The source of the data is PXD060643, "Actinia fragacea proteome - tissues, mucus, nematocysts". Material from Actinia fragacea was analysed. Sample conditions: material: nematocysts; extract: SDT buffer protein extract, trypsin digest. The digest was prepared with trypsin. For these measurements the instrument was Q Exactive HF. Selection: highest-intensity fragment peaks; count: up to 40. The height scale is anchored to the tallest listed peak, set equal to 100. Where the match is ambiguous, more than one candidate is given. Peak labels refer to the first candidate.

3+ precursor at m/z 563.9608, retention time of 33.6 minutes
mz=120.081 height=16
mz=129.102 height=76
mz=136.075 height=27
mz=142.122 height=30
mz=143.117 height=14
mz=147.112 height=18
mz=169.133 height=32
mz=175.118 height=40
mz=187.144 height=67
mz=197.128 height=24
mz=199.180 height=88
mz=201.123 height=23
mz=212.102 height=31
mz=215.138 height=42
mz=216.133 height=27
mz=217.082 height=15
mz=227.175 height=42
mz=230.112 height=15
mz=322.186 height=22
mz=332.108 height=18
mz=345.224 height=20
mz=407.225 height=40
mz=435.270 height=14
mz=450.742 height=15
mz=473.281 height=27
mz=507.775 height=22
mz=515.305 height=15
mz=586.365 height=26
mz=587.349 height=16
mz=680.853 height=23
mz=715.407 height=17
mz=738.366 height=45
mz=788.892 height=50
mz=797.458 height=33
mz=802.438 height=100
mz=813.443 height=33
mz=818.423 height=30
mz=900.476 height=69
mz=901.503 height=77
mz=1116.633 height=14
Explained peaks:
y1 175.118
a2 187.144
b2-H2O 197.128
b2 215.138
int. SK 216.133
int. TD 217.082
int. TDD 332.108
y3 345.224
y4 473.281
y9++ 515.305
y5 586.365
y12++ 680.853
y6 715.407
y13++ 738.366
y14++ 788.892
y7 802.438
y8 901.503
y10 1116.633
Sequences that fit:
1) LTDDESKVSELQAVR (confidence 99%)
Precursor error: +1.5 ppm | Matched intensity: 48% | Cleavages seen: 12 of 14 | Source protein: Myosin-10-like (LOC116307794, A0A6P8J216) | Position in protein: 1256-1270 | Residues the ladder does not order: D4-E5, A13-V14